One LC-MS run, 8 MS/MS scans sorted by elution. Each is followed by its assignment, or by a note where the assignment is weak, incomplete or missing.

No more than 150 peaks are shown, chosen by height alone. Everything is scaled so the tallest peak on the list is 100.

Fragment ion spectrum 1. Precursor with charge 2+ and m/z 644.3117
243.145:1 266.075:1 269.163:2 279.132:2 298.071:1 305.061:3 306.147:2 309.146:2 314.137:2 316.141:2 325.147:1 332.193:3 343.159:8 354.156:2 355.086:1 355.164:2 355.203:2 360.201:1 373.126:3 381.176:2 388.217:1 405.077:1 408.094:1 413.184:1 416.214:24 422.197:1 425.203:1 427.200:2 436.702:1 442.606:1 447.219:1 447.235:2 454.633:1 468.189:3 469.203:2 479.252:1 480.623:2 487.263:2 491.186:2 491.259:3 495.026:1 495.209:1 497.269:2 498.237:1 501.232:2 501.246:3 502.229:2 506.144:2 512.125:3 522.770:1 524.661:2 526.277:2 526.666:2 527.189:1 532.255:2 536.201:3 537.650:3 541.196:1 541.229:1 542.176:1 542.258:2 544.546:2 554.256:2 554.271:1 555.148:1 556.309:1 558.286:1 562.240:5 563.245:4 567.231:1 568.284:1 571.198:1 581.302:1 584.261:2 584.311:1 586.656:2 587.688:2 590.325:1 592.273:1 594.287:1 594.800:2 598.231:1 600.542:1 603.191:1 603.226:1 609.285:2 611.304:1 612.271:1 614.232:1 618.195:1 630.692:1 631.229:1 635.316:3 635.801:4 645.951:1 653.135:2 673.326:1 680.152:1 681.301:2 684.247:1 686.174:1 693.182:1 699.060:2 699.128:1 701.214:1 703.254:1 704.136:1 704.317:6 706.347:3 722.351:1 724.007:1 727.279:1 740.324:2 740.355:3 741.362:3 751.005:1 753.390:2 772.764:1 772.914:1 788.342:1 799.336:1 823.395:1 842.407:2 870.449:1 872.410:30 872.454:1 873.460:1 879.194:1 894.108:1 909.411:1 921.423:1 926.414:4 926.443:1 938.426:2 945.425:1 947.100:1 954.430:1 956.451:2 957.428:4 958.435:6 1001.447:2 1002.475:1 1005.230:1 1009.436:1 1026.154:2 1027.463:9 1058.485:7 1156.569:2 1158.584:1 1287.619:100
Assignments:
m/z 243.145: y2-H2O
m/z 269.163: b3-H2O
m/z 332.193: y3
m/z 355.164: int. GEPA
m/z 388.217: a4
m/z 416.214: b4
m/z 436.702: y9^2+
m/z 447.219: y4
m/z 501.232: y10^2+
m/z 541.229: int. PAAAN(deam)D
m/z 556.309: a6
m/z 562.240: y5
m/z 584.311: b6
m/z 635.316: precursor-H2O^2+
m/z 635.801: precursor-NH3^2+
m/z 704.317: y7
m/z 823.395: b9-H2O
m/z 872.410: y9
m/z 938.426: b10-H2O
m/z 956.451: b10
m/z 1001.447: y10
m/z 1027.463: b11
m/z 1058.485: y11
m/z 1287.619: precursor
Interpretation: TKGEPAAAN(deam)DAKN, 90%
Bond coverage: 8 of 12 | Protein's organism: Caulobacter vibrioides | Order not fixed by the main ion series: T1-K2, P5-A6, K12-N13

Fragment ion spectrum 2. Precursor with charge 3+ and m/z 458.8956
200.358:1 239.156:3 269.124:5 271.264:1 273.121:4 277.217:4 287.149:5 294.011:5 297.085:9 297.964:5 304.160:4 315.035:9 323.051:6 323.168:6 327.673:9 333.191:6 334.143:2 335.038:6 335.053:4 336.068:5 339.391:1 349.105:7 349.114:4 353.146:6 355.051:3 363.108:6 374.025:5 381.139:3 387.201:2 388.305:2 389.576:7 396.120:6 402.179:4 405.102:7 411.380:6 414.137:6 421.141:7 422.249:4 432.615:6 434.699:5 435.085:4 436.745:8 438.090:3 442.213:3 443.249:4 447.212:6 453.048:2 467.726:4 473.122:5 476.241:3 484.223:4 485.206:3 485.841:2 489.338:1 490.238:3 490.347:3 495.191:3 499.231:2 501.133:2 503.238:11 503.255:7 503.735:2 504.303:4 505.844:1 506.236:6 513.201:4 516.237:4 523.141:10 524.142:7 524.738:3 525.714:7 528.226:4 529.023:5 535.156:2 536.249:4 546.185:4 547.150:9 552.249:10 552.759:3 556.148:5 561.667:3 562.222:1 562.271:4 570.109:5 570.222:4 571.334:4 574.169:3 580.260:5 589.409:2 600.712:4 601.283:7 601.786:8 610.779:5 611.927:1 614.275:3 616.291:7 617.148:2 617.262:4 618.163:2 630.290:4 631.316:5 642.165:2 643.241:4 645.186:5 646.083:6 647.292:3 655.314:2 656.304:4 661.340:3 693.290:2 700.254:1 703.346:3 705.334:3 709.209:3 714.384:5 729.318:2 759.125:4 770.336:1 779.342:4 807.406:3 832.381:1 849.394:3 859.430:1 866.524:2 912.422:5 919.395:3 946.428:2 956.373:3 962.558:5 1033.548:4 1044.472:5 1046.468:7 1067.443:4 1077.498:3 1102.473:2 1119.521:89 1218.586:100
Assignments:
m/z 273.121: y2-NH3
m/z 327.673: y5-H2O^2+
m/z 334.143: int. AFD
m/z 387.201: y3
m/z 467.726: y7^2+
m/z 490.238: int. AFDR
m/z 503.238: y8^2+
m/z 516.237: y4
m/z 601.283: y10-NH3^2+
m/z 601.786: y10-NH3^2+ isotope
m/z 655.314: y5-NH3
m/z 703.346: b7
m/z 770.336: y6-NH3
m/z 859.430: b8
m/z 1102.473: y9-NH3
m/z 1119.521: y9
m/z 1218.586: y10
Interpretation: GVVNAFDREPDR, 80%

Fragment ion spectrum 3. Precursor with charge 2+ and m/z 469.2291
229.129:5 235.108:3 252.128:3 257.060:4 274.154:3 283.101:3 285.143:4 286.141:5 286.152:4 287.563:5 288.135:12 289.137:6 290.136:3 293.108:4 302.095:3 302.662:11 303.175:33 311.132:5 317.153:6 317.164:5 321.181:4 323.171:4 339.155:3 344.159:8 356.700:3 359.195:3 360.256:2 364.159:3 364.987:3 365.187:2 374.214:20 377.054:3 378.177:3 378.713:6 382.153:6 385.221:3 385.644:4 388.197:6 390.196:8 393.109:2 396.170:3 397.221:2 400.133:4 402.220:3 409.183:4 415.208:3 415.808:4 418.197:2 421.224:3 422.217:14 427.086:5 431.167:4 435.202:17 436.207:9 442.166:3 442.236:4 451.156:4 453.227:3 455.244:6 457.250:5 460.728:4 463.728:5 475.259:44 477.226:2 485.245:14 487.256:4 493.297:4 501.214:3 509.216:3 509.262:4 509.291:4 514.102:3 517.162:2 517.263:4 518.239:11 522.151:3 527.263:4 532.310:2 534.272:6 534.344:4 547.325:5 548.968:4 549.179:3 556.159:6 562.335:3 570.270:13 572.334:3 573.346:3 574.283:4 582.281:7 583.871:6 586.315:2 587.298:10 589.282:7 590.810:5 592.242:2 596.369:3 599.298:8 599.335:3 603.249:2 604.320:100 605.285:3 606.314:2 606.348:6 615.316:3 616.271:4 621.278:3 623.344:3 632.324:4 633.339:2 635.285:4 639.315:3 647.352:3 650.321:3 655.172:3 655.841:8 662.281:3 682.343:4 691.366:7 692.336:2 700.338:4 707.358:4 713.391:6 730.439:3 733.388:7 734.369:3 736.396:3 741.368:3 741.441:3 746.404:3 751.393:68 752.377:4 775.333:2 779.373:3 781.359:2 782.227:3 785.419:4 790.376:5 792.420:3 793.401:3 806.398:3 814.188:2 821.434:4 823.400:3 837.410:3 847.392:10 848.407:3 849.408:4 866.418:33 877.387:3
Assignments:
m/z 229.129: y5^2+
m/z 286.152: y3-NH3
m/z 302.662: y6^2+
m/z 303.175: y3
m/z 374.214: y4
m/z 457.250: y5
m/z 586.315: y6-H2O
m/z 587.298: y6-NH3
m/z 604.320: y6
m/z 635.285: b6
m/z 733.388: y7-H2O
m/z 734.369: y7-NH3
m/z 751.393: y7
m/z 848.407: y8-H2O
m/z 866.418: y8
Interpretation: ADFFT(-h2o)AGAR, 40%

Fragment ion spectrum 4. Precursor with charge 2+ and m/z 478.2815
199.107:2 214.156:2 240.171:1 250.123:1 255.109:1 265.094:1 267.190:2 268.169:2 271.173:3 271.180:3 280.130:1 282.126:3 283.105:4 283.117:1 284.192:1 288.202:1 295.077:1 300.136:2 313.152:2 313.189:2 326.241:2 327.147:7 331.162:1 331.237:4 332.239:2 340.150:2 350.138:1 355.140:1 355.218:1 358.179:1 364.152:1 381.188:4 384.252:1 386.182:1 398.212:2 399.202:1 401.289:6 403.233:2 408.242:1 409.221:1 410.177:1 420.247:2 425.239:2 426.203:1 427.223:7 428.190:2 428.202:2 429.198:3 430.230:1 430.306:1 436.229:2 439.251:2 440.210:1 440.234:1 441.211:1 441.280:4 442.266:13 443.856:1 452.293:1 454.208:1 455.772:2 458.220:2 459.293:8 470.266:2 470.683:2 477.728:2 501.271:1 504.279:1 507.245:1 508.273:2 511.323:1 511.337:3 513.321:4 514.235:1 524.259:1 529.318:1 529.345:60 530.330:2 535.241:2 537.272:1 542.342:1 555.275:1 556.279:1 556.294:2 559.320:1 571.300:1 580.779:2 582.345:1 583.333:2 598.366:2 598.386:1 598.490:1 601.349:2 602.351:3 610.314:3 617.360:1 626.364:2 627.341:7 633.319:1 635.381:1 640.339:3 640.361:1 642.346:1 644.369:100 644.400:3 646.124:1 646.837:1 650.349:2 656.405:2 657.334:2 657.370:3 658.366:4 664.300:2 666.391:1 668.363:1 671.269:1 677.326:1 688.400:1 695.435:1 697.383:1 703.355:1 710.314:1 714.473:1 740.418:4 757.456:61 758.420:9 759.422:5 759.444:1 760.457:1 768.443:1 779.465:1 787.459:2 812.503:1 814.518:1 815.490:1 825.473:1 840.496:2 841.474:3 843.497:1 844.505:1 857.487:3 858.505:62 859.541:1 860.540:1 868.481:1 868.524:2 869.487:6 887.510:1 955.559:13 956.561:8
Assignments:
m/z 199.107: b2
m/z 271.173: y2-NH3
m/z 284.192: a3
m/z 288.202: y2
m/z 401.289: y3
m/z 427.223: b4
m/z 511.337: y4-H2O
m/z 529.345: y4
m/z 537.272: b5-H2O
m/z 555.275: b5
m/z 627.341: y5-NH3
m/z 644.369: y5
m/z 650.349: b6-H2O
m/z 668.363: b6
m/z 740.418: y6-NH3
m/z 757.456: y6
m/z 840.496: y7-H2O
m/z 841.474: y7-NH3
m/z 858.505: y7
m/z 955.559: precursor
m/z 956.561: precursor isotope
Interpretation: PTIN(deam)QLIR, 99%
Bond coverage: 6 of 7 | Protein's organism: Caulobacter vibrioides | Order not fixed by the main ion series: I7-R8

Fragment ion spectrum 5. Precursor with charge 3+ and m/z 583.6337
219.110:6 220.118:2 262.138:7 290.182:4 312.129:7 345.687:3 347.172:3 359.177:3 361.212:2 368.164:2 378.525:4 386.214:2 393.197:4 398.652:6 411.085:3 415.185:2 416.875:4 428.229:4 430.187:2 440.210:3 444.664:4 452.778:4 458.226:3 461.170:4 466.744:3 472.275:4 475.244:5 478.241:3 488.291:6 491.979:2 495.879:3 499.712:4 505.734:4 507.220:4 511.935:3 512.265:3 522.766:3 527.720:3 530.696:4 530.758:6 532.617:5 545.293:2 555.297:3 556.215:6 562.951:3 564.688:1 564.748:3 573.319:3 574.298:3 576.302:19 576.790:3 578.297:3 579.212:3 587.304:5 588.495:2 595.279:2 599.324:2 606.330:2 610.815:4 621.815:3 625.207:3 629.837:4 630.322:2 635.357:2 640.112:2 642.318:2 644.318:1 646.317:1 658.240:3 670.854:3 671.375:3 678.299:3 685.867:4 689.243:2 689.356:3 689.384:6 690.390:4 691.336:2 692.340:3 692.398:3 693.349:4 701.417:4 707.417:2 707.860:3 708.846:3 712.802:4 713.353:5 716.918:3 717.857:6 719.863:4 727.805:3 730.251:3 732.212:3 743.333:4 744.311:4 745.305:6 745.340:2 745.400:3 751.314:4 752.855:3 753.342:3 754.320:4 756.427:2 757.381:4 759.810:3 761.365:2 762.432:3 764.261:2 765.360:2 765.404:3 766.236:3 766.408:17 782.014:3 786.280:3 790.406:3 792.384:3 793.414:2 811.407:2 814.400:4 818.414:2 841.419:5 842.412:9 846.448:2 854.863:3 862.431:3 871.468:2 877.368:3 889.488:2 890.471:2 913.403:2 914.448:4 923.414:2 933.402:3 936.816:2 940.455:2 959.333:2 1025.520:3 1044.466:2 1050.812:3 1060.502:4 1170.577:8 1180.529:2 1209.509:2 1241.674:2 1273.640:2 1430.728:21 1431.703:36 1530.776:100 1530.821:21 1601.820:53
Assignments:
m/z 219.110: b2
m/z 262.138: y2
m/z 290.182: a3
m/z 361.212: y3
m/z 415.185: int. VDAQ(deam)
m/z 428.229: int. VGDR
m/z 458.226: y4-NH3
m/z 475.244: y4
m/z 530.758: b10^2+
m/z 576.302: y5
m/z 578.297: b11-H2O^2+
m/z 587.304: b11^2+
m/z 621.815: y11-NH3^2+
m/z 630.322: y11^2+
m/z 671.375: y6-H2O
m/z 689.384: y6
m/z 690.390: y6 isotope
m/z 745.400: b7
m/z 757.381: y14-NH3^2+
m/z 818.414: y7
m/z 842.412: b8-H2O
m/z 871.468: y8-H2O
m/z 914.448: b9-NH3
m/z 1060.502: b10
m/z 1431.703: y13
m/z 1530.776: y14
m/z 1601.820: y15
Interpretation: FAVGDRVDAQ(deam)ITNVDK, 85%; FAVGDRVDAQITNVDK via the M+1 peak, 10%
Bond coverage: 11 of 15 | Protein's organism: Caulobacter vibrioides | Order not fixed by the main ion series: G4-D5, R6-V7, D8-A9, D15-K16

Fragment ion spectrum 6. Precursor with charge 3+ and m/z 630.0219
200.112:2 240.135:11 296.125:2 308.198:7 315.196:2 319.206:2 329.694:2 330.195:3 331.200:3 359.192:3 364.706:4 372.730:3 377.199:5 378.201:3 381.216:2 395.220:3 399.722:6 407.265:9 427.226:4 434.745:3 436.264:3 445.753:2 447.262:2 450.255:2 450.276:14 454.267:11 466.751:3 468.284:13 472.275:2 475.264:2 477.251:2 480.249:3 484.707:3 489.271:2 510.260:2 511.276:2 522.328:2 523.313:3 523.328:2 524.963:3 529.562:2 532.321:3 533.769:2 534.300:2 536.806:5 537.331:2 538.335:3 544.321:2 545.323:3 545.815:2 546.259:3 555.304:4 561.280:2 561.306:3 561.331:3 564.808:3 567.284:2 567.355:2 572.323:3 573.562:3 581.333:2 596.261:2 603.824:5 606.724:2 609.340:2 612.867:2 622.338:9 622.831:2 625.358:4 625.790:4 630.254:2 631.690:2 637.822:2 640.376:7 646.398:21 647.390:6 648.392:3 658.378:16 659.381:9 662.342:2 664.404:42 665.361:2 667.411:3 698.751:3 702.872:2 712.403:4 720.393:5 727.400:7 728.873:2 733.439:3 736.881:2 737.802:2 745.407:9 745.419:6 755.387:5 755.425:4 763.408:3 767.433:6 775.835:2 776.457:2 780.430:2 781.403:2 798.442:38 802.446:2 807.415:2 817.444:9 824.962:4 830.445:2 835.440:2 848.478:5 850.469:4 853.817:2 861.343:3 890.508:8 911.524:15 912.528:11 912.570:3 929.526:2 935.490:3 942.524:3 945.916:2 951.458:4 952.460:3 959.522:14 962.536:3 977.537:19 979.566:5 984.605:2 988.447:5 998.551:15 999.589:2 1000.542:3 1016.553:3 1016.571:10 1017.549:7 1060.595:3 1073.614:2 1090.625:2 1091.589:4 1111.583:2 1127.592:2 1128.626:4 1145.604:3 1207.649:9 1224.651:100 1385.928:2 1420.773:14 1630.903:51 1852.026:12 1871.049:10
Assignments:
m/z 240.135: b2-H2O
m/z 308.198: int. PLP
m/z 329.694: y6^2+
m/z 359.192: y3-H2O
m/z 377.199: y3
m/z 378.201: y3 isotope
m/z 399.722: y8^2+
m/z 407.265: int. PLPV
m/z 445.753: b8^2+
m/z 447.262: y9-H2O^2+
m/z 450.276: b4-H2O
m/z 468.284: b4
m/z 472.275: y4-H2O
m/z 489.271: b9^2+
m/z 510.260: int. PVPES
m/z 536.806: b10-H2O^2+
m/z 545.815: b10^2+
m/z 555.304: y11-H2O^2+
m/z 561.331: y5
m/z 572.323: b11-H2O^2+
m/z 581.333: b11^2+
m/z 603.824: y12-H2O^2+
m/z 640.376: y6-H2O
m/z 646.398: b6-H2O
m/z 658.378: y6
m/z 659.381: y6 isotope
m/z 664.404: b6
m/z 727.400: y7
m/z 767.433: y15^2+
m/z 780.430: y8-H2O
m/z 781.403: y8-NH3
m/z 798.442: y8
m/z 890.508: b8
m/z 911.524: y9
m/z 912.528: y9 isotope
m/z 959.522: b9-H2O
m/z 977.537: b9
m/z 998.551: y10
m/z 1090.625: b10
m/z 1127.592: y11
m/z 1224.651: y12
m/z 1420.773: y14
m/z 1630.903: y16
Interpretation: EKPLPVPESIAS(-h2o)PALTEK, 75%

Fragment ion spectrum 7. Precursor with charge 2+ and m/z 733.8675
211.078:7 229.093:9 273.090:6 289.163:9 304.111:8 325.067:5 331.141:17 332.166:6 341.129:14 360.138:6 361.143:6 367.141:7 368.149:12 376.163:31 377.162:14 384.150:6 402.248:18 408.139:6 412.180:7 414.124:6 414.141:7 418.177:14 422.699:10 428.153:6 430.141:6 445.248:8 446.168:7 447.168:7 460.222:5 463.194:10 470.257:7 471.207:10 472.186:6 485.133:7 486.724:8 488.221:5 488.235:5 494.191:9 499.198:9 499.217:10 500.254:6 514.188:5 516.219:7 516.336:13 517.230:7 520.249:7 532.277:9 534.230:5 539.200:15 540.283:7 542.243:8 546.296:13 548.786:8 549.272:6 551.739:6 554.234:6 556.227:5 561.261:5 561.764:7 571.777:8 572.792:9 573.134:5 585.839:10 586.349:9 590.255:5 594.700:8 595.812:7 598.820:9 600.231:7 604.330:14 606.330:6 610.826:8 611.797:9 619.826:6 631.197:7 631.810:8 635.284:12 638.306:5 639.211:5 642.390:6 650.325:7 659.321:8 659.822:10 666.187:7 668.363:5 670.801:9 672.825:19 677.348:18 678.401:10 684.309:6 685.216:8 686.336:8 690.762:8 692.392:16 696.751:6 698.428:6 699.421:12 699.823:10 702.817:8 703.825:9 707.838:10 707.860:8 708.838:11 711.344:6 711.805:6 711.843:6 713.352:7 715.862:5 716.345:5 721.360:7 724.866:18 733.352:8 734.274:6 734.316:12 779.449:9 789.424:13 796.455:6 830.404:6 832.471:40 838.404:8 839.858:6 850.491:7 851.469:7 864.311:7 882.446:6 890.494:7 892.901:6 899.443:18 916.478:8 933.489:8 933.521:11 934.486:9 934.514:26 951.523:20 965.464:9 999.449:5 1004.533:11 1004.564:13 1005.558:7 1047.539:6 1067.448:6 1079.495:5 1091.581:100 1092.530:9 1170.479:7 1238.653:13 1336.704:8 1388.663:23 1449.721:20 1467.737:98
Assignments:
m/z 229.093: b2
m/z 289.163: y2
m/z 376.163: b3
m/z 377.162: b3 isotope
m/z 402.248: y3
m/z 446.168: b4-NH3
m/z 463.194: b4
m/z 516.219: b5-H2O
m/z 534.230: b5
m/z 546.296: y10^2+
m/z 610.826: y11-H2O^2+
m/z 619.826: y11^2+
m/z 635.284: b6
m/z 678.401: y5
m/z 724.866: precursor-H2O^2+
m/z 832.471: y7
m/z 916.478: y8-NH3
m/z 933.521: y8
m/z 1004.564: y9
m/z 1091.581: y10
m/z 1238.653: y11
Interpretation: NNFSATAT(-h2o)YLLNR, 55%; NNFSAT(-h2o)ATYLLNR, 15%

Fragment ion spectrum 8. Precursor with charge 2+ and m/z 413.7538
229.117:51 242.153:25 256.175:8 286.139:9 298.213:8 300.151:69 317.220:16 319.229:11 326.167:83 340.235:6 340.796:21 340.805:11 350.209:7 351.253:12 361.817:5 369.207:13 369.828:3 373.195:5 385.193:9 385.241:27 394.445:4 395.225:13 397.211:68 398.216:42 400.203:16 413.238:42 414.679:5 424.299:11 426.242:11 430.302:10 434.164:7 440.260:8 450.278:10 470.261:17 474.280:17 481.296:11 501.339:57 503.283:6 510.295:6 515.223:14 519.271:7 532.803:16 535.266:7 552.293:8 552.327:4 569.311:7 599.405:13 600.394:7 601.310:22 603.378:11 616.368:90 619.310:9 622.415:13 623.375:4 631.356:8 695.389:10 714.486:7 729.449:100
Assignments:
m/z 229.117: int. LD
m/z 298.213: int. AIL
m/z 317.220: y3
m/z 326.167: b3
m/z 397.211: b4
m/z 413.238: int. LDAI
m/z 430.302: y4
m/z 501.339: y5
m/z 510.295: b5
m/z 616.368: y6
m/z 623.375: b6
m/z 729.449: y7
Interpretation: PLDAILGK, 99%
Bond coverage: 6 of 7 | Protein's organism: Caulobacter vibrioides | Cleavage: one end was not made by the enzyme | Order not fixed by the main ion series: G7-K8

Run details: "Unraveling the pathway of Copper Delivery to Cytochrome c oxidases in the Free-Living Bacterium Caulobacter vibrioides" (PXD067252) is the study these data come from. Sample origin: Caulobacter vibrioides NA1000. Sample conditions: strain: NA1000; material: whole cells. Digestion protease: trypsin. The mass spectrometer was timsTOF Pro.